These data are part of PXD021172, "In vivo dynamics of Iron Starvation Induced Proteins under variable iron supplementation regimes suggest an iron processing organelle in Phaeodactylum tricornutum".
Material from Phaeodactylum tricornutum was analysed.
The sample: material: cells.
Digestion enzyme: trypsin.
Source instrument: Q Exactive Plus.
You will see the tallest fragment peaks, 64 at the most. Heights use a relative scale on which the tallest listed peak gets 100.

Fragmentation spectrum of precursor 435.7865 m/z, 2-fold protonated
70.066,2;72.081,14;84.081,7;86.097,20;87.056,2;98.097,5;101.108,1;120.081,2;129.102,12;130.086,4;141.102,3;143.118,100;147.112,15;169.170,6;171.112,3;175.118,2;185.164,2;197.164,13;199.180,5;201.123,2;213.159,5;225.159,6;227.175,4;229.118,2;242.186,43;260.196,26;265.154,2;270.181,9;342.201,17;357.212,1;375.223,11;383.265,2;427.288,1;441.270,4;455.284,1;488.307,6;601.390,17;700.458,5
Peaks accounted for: y1 +K 147.112 | y2 +L 260.196 | y4 +DL 488.307 | y5 +L 601.390 | b2 +[Carbamidomethyl]-VL 270.181 | b3 +L 383.265 | y1-NH3 130.086 | a1 129.102 | a2 242.186 | int LL-CO 199.180 | int LD-CO 201.123 | int LL 227.175 | int LD 229.118 | int LLD 342.201 | int LLDL 455.284 | Imm-V 72.081 | Imm-K-NH3 84.081 | Imm-L/I 86.097 | Imm-K 101.108
Sequence: [Carbamidomethyl]-VLLDLLK
Certainty: 0.45